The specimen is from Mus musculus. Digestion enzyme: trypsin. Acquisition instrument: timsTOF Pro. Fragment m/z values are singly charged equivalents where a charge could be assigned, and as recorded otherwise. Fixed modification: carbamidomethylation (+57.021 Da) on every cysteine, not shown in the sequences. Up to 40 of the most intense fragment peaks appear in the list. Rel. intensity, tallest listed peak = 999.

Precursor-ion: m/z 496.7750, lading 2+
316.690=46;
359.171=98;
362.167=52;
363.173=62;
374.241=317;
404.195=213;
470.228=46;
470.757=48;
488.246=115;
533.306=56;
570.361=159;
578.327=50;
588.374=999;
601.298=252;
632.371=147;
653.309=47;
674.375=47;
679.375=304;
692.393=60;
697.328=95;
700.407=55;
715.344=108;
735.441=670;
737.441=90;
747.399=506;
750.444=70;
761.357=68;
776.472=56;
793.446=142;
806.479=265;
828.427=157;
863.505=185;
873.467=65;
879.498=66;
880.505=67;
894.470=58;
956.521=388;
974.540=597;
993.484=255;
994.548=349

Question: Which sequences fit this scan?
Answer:
* EGAFK[+86.0368]NLK | 0.90

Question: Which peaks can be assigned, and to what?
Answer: 374.24 [y3] | 588.37 [y4] | 735.44 [y5] | 806.48 [y6] | 863.51 [y7] | 570.36 [y4-H2O] | 601.30 [b5-H2O] | 715.34 [b6-H2O] | 828.43 [b7-H2O]

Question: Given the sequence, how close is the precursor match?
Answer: By calculation the m/z is 496.7742, which means an error of +1.6 ppm.

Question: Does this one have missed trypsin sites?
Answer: It has none.

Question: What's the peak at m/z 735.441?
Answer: m/z 735.441 is labelled y5, which refers to the last 5 residues (FKNLK), charge 1+.

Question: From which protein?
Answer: Decorin (Dcn, P28654), residues 93 to 100.